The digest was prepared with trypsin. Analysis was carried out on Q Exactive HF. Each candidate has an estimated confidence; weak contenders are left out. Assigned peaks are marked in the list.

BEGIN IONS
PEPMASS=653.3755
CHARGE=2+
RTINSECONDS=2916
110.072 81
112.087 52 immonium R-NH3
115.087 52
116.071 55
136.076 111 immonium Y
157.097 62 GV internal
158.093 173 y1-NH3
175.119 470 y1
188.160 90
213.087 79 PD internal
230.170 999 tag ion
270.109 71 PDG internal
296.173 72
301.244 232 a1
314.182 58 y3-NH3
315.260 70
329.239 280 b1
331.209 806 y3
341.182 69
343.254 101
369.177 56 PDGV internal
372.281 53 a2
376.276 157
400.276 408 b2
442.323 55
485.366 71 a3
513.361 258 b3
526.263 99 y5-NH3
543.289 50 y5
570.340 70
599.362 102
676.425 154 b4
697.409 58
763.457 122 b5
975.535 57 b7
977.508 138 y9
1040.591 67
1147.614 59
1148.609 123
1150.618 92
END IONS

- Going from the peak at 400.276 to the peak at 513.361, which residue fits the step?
  The gap comes to 113.085. The residue that fits is leucine or isoleucine (L/I), residue mass 113.084.

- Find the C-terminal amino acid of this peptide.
  The residue is arginine (R).

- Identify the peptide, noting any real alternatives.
  [+229.1629]-VAIYSPDGVR [99%]

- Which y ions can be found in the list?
  y1, y3, y5 and y9.

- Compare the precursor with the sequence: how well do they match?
  Using the theoretical m/z of 653.3718, one obtains an error of +5.6 ppm.